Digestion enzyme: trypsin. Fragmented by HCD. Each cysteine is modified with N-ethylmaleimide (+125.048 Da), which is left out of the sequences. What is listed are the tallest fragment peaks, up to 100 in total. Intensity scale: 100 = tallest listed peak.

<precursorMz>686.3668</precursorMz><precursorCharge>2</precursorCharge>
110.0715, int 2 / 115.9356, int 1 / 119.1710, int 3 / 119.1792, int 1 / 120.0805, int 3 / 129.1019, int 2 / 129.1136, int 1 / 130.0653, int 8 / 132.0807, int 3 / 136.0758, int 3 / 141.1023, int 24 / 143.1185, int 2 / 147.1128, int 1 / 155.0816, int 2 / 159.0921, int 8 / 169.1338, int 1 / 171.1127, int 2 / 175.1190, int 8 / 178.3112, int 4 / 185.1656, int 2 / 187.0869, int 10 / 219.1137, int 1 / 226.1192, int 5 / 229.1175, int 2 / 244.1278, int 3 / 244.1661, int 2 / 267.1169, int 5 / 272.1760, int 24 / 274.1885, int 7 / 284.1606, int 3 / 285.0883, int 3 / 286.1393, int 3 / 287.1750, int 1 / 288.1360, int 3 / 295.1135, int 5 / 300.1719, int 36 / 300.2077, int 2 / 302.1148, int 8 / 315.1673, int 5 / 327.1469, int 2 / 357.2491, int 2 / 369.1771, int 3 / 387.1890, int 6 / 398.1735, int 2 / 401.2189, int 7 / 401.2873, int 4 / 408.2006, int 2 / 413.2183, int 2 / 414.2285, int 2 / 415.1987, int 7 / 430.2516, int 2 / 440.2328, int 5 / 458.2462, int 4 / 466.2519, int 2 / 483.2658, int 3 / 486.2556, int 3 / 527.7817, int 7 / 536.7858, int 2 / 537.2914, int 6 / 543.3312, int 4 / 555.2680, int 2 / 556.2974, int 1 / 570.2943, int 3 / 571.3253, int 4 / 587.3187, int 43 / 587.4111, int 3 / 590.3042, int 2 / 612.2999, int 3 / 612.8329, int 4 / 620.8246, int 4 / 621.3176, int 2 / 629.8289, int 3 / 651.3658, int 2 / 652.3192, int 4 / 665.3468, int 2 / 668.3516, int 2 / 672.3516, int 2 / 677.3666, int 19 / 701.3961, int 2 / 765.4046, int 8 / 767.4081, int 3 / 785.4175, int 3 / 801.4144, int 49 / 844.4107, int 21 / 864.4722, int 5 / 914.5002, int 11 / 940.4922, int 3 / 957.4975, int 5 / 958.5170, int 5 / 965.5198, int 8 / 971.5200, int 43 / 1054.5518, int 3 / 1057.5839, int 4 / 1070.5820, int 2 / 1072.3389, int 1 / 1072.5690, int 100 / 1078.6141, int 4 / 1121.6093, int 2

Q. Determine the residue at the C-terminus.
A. Arginine [R].

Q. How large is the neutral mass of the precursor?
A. The calculation (m/z − 1.00728) × 2 returns 1370.719 Da.

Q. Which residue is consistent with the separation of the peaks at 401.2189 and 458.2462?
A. Difference 57.0273, in line with glycine (G) (residue mass 57.0215).

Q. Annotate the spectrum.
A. y1 = 175.1190, y2 = 274.1885, y5 = 587.3187, y7 = 801.4144, y8 = 914.5002, y9 = 971.5200, y9^2+ = 486.2556, y10 = 1072.5690, y10^2+ = 536.7858, y11^2+ = 629.8289, b2 = 300.1719, b3 = 401.2189, b4 = 458.2462, b5 = 571.3253, b7 = 785.4175, y5-NH3 = 570.2943, y10-H2O = 1054.5518, y10-H2O^2+ = 527.7817, y11-H2O^2+ = 620.8246, y11-NH3^2+ = 621.3176, b4-H2O = 440.2328, b6-H2O = 668.3516, b7-H2O = 767.4081, b8-H2O = 864.4722, a2 = 272.1760, a5 = 543.3312, parent-H2O^2+ = 677.3666, int. GI-CO = 143.1185, int. GI = 171.1127, int. ID = 229.1175, int. VPS = 284.1606, int. GID = 286.1393, int. WT = 288.1360, int. TGID = 387.1890, immonium R = 129.1136, immonium W = 159.0921

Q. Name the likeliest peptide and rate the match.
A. LWTGIDVPSEVR - firm, 99%
Probably co-isolated: WDLLPEGEEGVK, 2+, precursor 686.34. Ions: y1 = 147.1128, b2 = 302.1148, b3 = 415.1987, y8 = 844.4107, y9 = 957.4975, y10 = 1070.5820